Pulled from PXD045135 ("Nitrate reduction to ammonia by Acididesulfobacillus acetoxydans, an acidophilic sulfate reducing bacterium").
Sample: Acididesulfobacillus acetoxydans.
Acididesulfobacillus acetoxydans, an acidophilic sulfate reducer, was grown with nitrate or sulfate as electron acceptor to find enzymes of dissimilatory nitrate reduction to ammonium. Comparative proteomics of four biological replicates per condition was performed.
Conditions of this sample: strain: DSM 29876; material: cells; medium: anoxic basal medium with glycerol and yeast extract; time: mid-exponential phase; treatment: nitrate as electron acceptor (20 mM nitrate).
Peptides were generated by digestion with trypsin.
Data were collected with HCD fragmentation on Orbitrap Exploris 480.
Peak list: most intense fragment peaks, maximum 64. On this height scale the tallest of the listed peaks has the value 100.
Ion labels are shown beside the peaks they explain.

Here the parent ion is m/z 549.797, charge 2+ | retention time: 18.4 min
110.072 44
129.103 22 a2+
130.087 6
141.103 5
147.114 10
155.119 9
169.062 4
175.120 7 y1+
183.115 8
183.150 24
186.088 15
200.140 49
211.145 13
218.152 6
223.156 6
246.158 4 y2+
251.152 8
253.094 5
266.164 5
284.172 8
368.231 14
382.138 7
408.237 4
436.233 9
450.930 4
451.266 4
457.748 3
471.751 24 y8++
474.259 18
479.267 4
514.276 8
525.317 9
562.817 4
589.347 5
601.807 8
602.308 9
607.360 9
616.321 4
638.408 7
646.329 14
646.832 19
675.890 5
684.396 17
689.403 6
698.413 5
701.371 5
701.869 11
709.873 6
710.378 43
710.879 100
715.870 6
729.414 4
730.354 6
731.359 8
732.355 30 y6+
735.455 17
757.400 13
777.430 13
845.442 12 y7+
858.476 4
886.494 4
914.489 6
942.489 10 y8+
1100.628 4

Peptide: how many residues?
Length: 10 residues.

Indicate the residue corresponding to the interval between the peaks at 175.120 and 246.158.
The gap equals 71.038 and corresponds to alanine (A), which has a residue mass of 71.037.

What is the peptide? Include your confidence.
GVPLEEVEAR [0.99]
Further peaks fit a co-eluting peptide: ANLHILDHPLIQHK/3 at m/z 550.32, with y1+ 147.114; b2+ 186.088; y2+ 284.172; b4+ 436.233; y4+ 525.317; y6+ 735.455; b7+ 777.430; b8+ 914.489; y9+ 1100.628